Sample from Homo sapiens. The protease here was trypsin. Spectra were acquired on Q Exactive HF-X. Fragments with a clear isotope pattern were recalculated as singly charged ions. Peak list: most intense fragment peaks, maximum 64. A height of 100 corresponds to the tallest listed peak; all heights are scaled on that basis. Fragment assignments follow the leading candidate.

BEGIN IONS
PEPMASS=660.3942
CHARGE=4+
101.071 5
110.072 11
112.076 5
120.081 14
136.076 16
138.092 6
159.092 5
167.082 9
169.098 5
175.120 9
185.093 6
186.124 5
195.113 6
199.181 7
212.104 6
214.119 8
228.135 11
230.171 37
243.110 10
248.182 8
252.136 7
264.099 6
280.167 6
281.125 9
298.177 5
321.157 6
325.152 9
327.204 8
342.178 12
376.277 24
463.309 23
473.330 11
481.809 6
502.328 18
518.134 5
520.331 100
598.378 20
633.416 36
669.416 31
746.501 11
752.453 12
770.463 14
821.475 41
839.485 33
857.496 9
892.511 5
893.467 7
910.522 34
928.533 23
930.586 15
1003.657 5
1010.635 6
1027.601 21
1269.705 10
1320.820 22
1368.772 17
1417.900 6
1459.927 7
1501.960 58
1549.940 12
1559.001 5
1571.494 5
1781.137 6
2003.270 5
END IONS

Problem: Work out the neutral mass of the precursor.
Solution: 2637.548 Da = 4 × (m/z − 1.00728).

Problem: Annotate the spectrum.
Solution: y1 376.277, y2 463.309, y3 520.331, y4 633.416, y5 746.501, y7 930.586, b4 598.378, b5 669.416, b6 770.463, b7 857.496, b8 928.533, b9 1027.601, b11 1269.705, b12 1368.772, b6-H2O 752.453, b7-H2O 839.485, b8-H2O 910.522, a3 473.330, int PS-H2O 167.082, int PA 169.098, int PS 185.093, int NV-CO 186.124, int NP 212.104, int NV 214.119, int VQ 228.135, int QN 243.110, int SIP-H2O 280.167, int SIP 298.177, int NVL 327.204, int VQN 342.178, Q immonium 101.071, intact tag 230.171

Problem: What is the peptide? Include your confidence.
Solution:
1) [+229.1629]-ASIPATSAVQNVLINPSLIGSK[+229.1629]: 0.99

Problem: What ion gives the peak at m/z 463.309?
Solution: m/z 463.309 is due to y2, that is, the last 2 residues (SK), charge 1+.

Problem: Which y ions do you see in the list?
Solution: y1, y2, y3, y4, y5 and y7.